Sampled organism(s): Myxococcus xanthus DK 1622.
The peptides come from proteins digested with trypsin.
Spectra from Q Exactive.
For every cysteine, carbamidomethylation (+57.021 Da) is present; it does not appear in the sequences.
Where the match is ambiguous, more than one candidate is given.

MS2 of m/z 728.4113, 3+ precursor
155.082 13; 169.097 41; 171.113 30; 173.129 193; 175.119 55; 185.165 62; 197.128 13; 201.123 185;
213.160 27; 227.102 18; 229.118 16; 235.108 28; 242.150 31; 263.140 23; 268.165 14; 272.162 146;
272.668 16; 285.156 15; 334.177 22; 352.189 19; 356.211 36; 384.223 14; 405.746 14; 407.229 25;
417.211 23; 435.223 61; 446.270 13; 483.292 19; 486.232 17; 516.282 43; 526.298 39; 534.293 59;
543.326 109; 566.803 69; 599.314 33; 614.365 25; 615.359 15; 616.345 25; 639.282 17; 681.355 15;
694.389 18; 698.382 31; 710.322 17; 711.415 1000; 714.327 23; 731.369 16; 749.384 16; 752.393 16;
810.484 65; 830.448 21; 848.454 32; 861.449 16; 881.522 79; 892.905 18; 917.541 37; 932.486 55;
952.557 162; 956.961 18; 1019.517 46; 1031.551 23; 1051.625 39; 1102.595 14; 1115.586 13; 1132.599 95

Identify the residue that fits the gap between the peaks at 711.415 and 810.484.
The peaks are 99.069 apart, matching valine (V) with residue mass 99.068.

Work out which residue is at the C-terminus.
Arginine, symbol R.

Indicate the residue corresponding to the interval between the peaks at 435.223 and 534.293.
Observed 99.070, residue mass 99.068, matched to valine (V).

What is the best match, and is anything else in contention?
TVAYVSQVGNLVAAVPAPGLTR, 0.99

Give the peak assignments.
- 175.119: y1
- 446.270: y4
- 543.326: y5
- 614.365: y6
- 711.415: y7
- 356.211: y7^2
- 810.484: y8
- 405.746: y8^2
- 881.522: y9
- 952.557: y10
- 1051.625: y11
- 201.123: b2
- 272.162: b3
- 435.223: b4
- 534.293: b5
- 749.384: b7
- 848.454: b8
- 1019.517: b10
- 1132.599: b11
- 526.298: y5-17
- 694.389: y7-17
- 417.211: b4-18
- 516.282: b5-18
- 731.369: b7-18
- 830.448: b8-18
- 173.129: a2
- 407.229: a4
- 155.082: int(PG)
- 169.097: int(PA)
- 171.113: int(VA)
- 185.165: int(LV-28)
- 197.128: int(VP)
- 213.160: int(LV)
- 235.108: int(AY)
- 242.150: int(VAA)
- 263.140: int(YV)
- 268.165: int(AVP)
- 285.156: int(QVG)
- 334.177: int(VAY)
- 384.223: int(VGNL)

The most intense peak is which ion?
The signal at m/z 711.415 corresponds to y7, namely the last 7 residues (PAPGLTR), charge 1+.

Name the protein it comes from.
Chorismate synthase (aroC, Q1D6K7), residues 152 to 173.